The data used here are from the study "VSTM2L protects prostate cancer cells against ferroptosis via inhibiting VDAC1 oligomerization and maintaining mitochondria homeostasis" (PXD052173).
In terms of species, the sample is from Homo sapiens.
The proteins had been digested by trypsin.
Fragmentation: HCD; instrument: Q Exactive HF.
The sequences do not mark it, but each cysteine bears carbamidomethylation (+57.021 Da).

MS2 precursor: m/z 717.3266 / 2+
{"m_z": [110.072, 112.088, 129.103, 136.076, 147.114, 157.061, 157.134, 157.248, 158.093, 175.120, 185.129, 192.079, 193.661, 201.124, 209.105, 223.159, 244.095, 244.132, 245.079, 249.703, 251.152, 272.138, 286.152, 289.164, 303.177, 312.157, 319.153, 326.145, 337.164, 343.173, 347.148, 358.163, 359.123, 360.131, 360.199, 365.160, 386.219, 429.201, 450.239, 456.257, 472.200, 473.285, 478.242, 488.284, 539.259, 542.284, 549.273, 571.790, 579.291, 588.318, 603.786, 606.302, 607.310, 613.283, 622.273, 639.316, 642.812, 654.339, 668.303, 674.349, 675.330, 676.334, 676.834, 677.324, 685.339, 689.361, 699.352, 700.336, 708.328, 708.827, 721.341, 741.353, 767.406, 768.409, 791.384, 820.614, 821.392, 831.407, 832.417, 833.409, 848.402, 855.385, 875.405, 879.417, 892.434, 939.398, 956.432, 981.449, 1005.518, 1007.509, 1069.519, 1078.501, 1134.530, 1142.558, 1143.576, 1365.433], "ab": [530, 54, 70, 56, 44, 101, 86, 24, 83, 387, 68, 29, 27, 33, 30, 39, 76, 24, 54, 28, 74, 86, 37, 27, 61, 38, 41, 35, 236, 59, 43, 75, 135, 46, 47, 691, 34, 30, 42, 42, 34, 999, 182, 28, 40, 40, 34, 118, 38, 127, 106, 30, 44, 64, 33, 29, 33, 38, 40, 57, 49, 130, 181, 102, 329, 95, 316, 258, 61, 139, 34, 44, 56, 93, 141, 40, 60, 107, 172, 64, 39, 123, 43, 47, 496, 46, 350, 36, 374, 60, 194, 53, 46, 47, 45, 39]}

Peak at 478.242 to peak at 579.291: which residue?
Here the gap is 101.049, a match for threonine (T) with its residue mass of 101.048.

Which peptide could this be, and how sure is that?
[Formyl]-QAHLTNQYM[Oxidation]QR
P(correct): 90%
Runners-up: none found

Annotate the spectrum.
175.12 [y1], 303.18 [y2], 613.28 [y4], 741.35 [y5], 855.39 [y6], 956.43 [y7], 1069.52 [y8], 603.79 [y9^2+], 639.32 [y10^2+], 157.06 [b1], 365.16 [b3], 478.24 [b4], 579.29 [b5], 821.39 [b7], 158.09 [y1-17], 286.15 [y2-17], 386.22 [y3-64], 791.38 [y6-64], 892.43 [y7-64], 939.40 [y7-17], 1005.52 [y8-64], 571.79 [y9-64^2+], 607.31 [y10-64^2+], 347.15 [b3-18], 675.33 [b6-18], 337.16 [a3], 685.34 [prec-64^2+], 708.33 [prec-18^2+], 708.83 [prec-17^2+], 110.07 [immonium H], 112.09 [immonium R-17], 136.08 [immonium Y]

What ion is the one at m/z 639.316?
m/z 639.316, ion y10^2+, the last 10 residues (AHLTNQYMQR), charge 2+.